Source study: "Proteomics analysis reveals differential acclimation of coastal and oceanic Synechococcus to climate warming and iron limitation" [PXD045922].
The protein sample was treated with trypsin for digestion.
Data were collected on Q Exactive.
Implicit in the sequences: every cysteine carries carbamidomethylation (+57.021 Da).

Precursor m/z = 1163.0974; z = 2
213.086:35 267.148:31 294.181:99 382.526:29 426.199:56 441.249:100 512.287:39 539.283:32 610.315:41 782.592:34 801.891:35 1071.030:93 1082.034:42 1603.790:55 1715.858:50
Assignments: int. PD = 213.09, y2 = 294.18, int. PDGGV = 426.20, y3 = 441.25, y4 = 512.29, int. PDGGVI = 539.28, b7 = 610.32, y14^2 = 801.89, y20^2 = 1071.03, y15 = 1715.86
Interpretation: ALPDGGVIINTLNGDQNVAFFK with a sodium ion in place of a proton (+21.982 Da) (unlocalised) (40%)